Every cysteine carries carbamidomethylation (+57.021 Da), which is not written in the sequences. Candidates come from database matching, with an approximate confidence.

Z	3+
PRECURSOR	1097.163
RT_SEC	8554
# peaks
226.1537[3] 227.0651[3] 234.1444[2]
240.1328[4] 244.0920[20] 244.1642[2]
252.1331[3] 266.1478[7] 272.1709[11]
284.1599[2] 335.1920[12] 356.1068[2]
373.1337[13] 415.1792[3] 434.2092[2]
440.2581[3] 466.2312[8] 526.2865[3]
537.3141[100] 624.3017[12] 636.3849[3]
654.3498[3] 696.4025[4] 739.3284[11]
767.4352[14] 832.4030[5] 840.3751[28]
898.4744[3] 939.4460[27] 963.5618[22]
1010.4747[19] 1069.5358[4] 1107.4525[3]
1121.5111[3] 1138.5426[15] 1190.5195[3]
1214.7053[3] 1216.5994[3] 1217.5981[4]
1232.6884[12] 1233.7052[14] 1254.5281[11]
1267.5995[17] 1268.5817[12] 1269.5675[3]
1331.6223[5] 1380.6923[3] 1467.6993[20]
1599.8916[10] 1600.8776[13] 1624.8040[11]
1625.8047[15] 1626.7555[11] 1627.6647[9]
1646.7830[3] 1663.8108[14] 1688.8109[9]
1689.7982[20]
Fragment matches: 227.0651 b2-NH3 | 234.1444 y2 | 244.0920 b2 | 266.1478 internal-PVS-H2O | 284.1599 internal-PVS | 335.1920 y3 | 356.1068 b3-NH3 | 373.1337 b3 | 415.1792 internal-PTTD | 466.2312 y4 | 526.2865 internal-PVSLE | 624.3017 y6 | 739.3284 y7 | 832.4030 y16 2+ | 840.3751 y8 | 939.4460 y9 | 1010.4747 y10 | 1121.5111 y11-NH3 | 1138.5426 y11 | 1267.5995 y12 | 1467.6993 y14 | 1646.7830 y16-NH3 | 1663.8108 y16
Top candidate: DQEPTTDM[Oxidation]SKQDSFPVSLEQAVTDSAMTSK
Conf.: 99%
Formula: C135H217N35O56S2
Calculated monoisotopic mass: 3288.4650 Da
Intensity explained: 42%
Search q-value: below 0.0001
Order not fixed by the main ion series: D1-Q2, P4-F14, P15-V16, S17-L18, S25-A26, S29-K30
Probable second peptide in the scan: KPAAGLSAAPVPTAPAAGAPLM[Oxidation]DFGNDFVPPAPR (3+), giving 226.1537 b2 | 272.1709 y2 | 440.2581 y4 | 537.3141 y5 | 636.3849 y6 | 696.4025 b8 | 767.4352 b9 | 898.4744 y8 | 963.5618 b11 | 1069.5358 y10 | 1599.8916 b19 | 1688.8109 y15

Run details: Species listed for the study: Macaca mulatta and Rattus norvegicus. Cleaved with trypsin. The spectra were recorded on Q Exactive.